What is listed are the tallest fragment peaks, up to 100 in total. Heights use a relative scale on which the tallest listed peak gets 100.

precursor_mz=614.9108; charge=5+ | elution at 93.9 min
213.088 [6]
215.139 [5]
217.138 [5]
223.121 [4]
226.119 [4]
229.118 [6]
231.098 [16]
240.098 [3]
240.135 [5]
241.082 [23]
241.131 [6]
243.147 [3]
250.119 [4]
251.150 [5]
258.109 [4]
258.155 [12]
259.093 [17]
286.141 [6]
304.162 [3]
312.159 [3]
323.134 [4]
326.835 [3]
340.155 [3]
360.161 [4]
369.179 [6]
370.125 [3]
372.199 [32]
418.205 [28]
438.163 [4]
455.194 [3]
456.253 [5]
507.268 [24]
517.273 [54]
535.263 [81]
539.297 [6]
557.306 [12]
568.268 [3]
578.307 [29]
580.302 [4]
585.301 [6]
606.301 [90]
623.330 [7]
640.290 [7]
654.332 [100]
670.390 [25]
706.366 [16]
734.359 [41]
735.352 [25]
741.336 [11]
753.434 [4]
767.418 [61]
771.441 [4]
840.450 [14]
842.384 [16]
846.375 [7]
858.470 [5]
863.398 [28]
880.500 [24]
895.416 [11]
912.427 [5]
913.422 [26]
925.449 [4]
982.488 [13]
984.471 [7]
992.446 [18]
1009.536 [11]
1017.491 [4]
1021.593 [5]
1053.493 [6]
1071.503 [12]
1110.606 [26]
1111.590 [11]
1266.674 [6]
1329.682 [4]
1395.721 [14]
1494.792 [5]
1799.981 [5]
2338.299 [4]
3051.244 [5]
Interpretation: TRNYAQEELDNNKVEGVTEILHVNER - 99%
Error: +2.0 ppm
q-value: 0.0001
Peaks accounted for: 654.332 = y5; 606.301 = b5; 535.263 = b4; 767.418 = y6; 517.273 = y4; 734.359 = b6; 372.199 = b3; 578.307 = a5; 418.205 = y3; 863.398 = b7; 507.268 = a4; 880.500 = y7; 241.082 = internal EE-H2O; 992.446 = b8; 259.093 = internal EE; 706.366 = a6; 231.098 = internal TE; 1395.721 = y12; 258.155 = b2; 1009.536 = y8; 846.375 = b7-NH3; 213.088 = internal TE-H2O; 1266.674 = y11; 241.131 = b2-NH3; 229.118 = internal LD; 286.141 = internal VEG; 1494.792 = y13; 251.150 = internal LH; 258.109 = internal QE; 304.162 = y2; 240.098 = internal QE-H2O; 243.147 = internal NK
Apparently also in the isolation window: ERGITITSAATTC[Carbamidomethyl]FWK [z=3] - 456.253 = b4; 557.306 = b5; 640.290 = y4; 670.390 = b6; 741.336 = y5; 771.441 = b7; 842.384 = y6; 858.470 = b8; 913.422 = y7

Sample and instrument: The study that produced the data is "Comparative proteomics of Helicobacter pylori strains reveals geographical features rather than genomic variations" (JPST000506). The sample: organism: Helicobacter pylori. The proteins underwent trypsin digestion.